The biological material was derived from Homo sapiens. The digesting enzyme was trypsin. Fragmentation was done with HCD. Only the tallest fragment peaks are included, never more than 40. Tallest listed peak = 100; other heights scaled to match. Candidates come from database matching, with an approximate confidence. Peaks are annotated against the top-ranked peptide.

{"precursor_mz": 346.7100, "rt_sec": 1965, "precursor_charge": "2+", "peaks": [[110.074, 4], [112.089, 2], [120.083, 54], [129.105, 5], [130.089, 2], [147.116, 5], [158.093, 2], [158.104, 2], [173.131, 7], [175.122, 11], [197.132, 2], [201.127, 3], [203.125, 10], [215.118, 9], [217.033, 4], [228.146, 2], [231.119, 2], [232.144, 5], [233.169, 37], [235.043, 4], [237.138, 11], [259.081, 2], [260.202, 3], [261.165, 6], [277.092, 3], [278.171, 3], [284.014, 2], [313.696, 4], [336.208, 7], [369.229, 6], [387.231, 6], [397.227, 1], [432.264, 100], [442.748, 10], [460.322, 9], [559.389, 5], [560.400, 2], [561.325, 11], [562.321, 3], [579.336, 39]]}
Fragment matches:
| m/z | ion |
|---|---|
| 175.122 | y1+ +R |
| 232.144 | y2+ +G |
| 432.264 | y4+ +SI |
| 579.336 | y5+ +F |
| 261.165 | b2+ +LF |
| 158.093 | y1-NH3+ |
| 215.118 | y2-NH3+ |
| 561.325 | y5-H2O+ |
| 233.169 | a2+ |
| 173.131 | SI-CO internal |
| 201.127 | SI internal |
| 112.089 | imm R-NH3 |
| 120.083 | imm F |
Plausible peptides: {"LFSIGR": "more likely than not, 80%"}